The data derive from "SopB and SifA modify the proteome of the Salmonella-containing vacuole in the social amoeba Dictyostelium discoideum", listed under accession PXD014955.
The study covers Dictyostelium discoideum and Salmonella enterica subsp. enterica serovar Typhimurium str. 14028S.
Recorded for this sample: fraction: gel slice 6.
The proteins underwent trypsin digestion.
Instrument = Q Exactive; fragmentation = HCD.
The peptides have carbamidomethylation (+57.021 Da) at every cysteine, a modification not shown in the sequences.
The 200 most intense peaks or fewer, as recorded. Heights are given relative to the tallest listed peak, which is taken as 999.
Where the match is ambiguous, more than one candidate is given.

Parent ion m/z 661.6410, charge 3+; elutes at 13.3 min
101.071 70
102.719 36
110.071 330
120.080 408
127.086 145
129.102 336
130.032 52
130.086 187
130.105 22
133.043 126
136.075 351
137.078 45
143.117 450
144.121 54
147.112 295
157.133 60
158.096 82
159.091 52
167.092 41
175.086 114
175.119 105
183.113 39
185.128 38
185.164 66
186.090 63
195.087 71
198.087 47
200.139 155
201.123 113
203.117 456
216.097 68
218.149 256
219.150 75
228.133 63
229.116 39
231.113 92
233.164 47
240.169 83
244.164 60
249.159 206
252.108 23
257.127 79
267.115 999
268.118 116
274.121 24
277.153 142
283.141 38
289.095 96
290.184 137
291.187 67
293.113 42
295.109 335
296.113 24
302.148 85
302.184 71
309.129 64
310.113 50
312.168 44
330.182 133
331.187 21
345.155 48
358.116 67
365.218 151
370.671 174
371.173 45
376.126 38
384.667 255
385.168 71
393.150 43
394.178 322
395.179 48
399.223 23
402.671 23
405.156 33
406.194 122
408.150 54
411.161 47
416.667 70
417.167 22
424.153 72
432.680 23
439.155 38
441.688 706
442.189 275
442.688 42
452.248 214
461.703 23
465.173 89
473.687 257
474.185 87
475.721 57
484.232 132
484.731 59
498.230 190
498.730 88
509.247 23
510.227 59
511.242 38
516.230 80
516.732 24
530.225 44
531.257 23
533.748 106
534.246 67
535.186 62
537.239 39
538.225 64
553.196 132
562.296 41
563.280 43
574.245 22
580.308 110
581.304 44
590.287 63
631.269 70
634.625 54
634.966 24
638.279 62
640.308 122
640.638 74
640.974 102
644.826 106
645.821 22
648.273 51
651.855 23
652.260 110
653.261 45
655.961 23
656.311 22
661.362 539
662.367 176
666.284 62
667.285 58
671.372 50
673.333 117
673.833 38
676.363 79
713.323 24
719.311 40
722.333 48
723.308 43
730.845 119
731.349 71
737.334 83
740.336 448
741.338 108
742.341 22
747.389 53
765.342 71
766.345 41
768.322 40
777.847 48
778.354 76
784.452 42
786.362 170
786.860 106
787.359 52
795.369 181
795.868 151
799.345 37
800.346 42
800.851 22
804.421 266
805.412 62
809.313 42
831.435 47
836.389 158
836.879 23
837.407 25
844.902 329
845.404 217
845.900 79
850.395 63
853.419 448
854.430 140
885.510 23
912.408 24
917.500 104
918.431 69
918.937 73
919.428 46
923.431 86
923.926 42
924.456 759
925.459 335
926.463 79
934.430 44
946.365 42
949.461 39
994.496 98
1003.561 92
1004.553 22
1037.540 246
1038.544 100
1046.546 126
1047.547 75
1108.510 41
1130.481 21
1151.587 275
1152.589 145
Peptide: M[+15.9949]FVEDGHNIALCQSFAK (confidence 0.99)
Elemental formula: C86H131N23O27S2 | Intensity explained: 57% | Species: Dictyostelium discoideum | Residues the ladder does not order: none
Fragment annotation: 267.115 -> a2+ | 924.456 -> y8+ | 740.336 -> y6+ | 853.419 -> y7+ | 120.080 -> Imm-F | 129.102 -> y1-H2O+ | 295.109 -> b2+ | 925.459 -> y8+ isotope | 110.071 -> Imm-H | 844.902 -> y15++ | 394.178 -> b3+ | 147.112 -> y1+ | 1151.587 -> y10+ | 473.687 -> b8++ | 218.149 -> y2+ | 1037.540 -> y9+ | 845.404 -> y15++ isotope | 452.248 -> y4+ | 130.086 -> y1-NH3+ | 795.369 -> y14++ | 370.671 -> y6++ | 786.362 -> y14-H2O++ | 836.389 -> y7-NH3+ | 200.139 -> y2-H2O+ | 795.868 -> y14++ isotope | 365.218 -> y3+ | 1152.589 -> y10+ isotope | 854.430 -> y7+ isotope | 330.182 -> b3-CH4SO+ | 133.043 -> Imm-C(cam) | 640.308 -> p-CH4SO+++ | 730.845 -> y13++ | 673.333 -> y12++ | 268.118 -> a2+ isotope | 201.123 -> y2-NH3+ | 580.308 -> y5+ | 741.338 -> y6+ isotope | 644.826 -> y11++ | 786.860 -> y14-H2O++ isotope | 640.974 -> p-CH4SO+++ 2nd isotope | 1038.544 -> y9+ isotope | 289.095 -> int CQ | 231.113 -> b2-CH4SO+ | 465.173 -> b8-NH3++ | 474.185 -> b8++ isotope | 845.900 -> y15++ 2nd isotope | 926.463 -> y8+ 2nd isotope | 219.150 -> y2+ isotope | 640.638 -> p-CH4SO+++ isotope | 918.937 -> y16++ isotope | 424.153 -> int DGHN | 195.087 -> int GH | 731.349 -> y13++ isotope | 416.667 -> b7++ | 101.071 -> Imm-Q | 631.269 -> b6-CH4SO+ | 918.431 -> y16++ | 216.097 -> int QS | 358.116 -> int CQS-H2O | 309.129 -> int GHN | 228.133 -> int NI | 157.133 -> int IA-CO | 787.359 -> y14-H2O++ 2nd isotope | 310.113 -> int DGH | 345.155 -> int ALC | 395.179 -> b3+ isotope | 722.333 -> y6-H2O+ | 198.087 -> int QS-H2O | 371.173 -> y6++ isotope | 530.225 -> b9++ | 563.280 -> y5-NH3+ | 723.308 -> y6-NH3+ | 946.365 -> b8+ | 167.092 -> int GH-CO | 562.296 -> y5-H2O+ | 768.322 -> b7-CH4SO+ | 183.113 -> y3++ | 229.116 -> int VE | 185.128 -> int IA | 376.126 -> int CQS | 673.833 -> y12++ isotope | 439.155 -> int EDGH | 274.121 -> int LC | 296.113 -> b2+ isotope | 252.108 -> int HN | 655.961 -> p-NH3+++ | 417.167 -> b7++ isotope | 574.245 -> b5-CH4SO+ | 130.105 -> y1-H2O+ isotope | 742.341 -> y6+ 2nd isotope | 1130.481 -> b10+ | 331.187 -> b3-CH4SO+ isotope